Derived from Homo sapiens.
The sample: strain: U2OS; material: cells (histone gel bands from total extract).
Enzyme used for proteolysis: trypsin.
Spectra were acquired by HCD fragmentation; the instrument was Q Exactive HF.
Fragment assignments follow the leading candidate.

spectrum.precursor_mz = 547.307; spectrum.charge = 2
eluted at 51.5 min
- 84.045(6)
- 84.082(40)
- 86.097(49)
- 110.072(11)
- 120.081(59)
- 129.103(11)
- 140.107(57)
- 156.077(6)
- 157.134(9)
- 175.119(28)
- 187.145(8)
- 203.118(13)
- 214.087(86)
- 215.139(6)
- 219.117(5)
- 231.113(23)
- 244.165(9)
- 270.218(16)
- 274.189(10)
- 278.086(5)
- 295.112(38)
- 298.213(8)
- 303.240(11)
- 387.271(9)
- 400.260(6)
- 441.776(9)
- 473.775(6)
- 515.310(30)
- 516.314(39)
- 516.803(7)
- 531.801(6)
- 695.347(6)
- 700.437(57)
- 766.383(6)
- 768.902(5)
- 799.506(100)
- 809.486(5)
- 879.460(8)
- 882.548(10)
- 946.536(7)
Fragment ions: 175.119 y1, 274.189 y2, 387.271 y3, 516.314 y4, 700.437 y5, 799.506 y6, 400.260 y6^2, 946.536 y7, 473.775 y7^2, 295.112 b2, 882.548 y7-64, 441.776 y7-64^2, 231.113 b2-64, 515.310 prec-64^2, 84.045 E-18 immonium, 86.097 L/I immonium, 120.081 F immonium
Candidates, best first:
- FM[Oxidation]VK[Propionyl]EIVR [high]
PTMs: oxidation on M2 and propionylation on K4 | Chemical formula: C50H84N12O13S | Calculated monoisotopic mass: 1092.6002 Da | Share of listed intensity explained: 59% | Protein match: 45 kDa calcium-binding protein (SDF4, Q9BRK5) | Position in protein: 236-243 | Order not shown by the fragments: none